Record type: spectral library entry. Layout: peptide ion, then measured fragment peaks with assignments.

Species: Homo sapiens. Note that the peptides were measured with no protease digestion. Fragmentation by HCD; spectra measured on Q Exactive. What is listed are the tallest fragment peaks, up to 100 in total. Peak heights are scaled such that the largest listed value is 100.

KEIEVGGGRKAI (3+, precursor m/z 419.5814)
[87.045] 5
[87.100] 7
[89.060] 48
[101.071] 4
[101.108] 5 a1
[102.055] 20 imm(E)
[104.071] 16
[110.072] 12
[116.071] 8
[120.081] 17
[121.065] 5 b2-NH3^2
[122.081] 13
[129.102] 100
[130.050] 4
[131.118] 4
[132.102] 22 y1
[133.086] 50
[134.081] 6
[136.075] 11
[137.060] 23
[138.076] 4
[149.023] 22
[155.081] 4
[161.065] 4
[166.086] 5
[167.034] 4
[173.092] 16
[177.112] 16 b3-H2O^2
[181.086] 20
[189.087] 9
[197.128] 8
[201.087] 13
[201.124] 6
[203.139] 5 y2
[213.123] 11
[215.139] 32 int(EI-CO)
[225.123] 7 int(EI-H2O)
[240.134] 16 b2-H2O
[241.118] 13 b2-NH3
[243.134] 28 int(EI)
[246.182] 5
[258.145] 7 b2
[283.176] 33
[301.194] 7 y6^2
[305.146] 7
[321.123] 6
[324.877] 4
[329.703] 20 y7^2
[354.166] 4 int(EIE-H2O)
[354.203] 5 b3-NH3
[371.230] 10 b3
[372.177] 11 int(EIE)
[376.214] 14
[379.237] 28 y8^2
[381.891] 7
[383.559] 4
[398.574] 9
[404.247] 4
[404.582] 5
[407.909] 7
[408.239] 7
[413.578] 4 prec-H2O^3
[413.907] 99 prec-NH3^3
[434.755] 9 y9-H2O^2
[438.247] 4
[443.760] 18 y9^2
[464.252] 4
[482.260] 6 b4-H2O
[483.246] 17 b4-NH3
[486.813] 4
[487.780] 20
[499.280] 4
[500.292] 36
[500.803] 14
[501.284] 5
[508.314] 23
[519.292] 5 b10-NH3^2
[520.235] 12
[527.306] 6
[528.303] 6
[545.313] 8
[554.812] 7 b11-NH3^2
[555.819] 17 y11-H2O^2
[563.326] 7 b11^2
[563.819] 22
[564.823] 46 y11^2
[572.332] 59
[582.315] 4 b5-NH3
[584.758] 4
[599.344] 7 b5
[601.379] 24 y6
[640.388] 4
[641.377] 4 y7-NH3
[644.386] 5
[658.400] 83 y7
[757.468] 31 y8
[773.427] 6
[774.470] 8
[868.497] 4 y9-H2O
[886.512] 22 y9
Match probability: 99%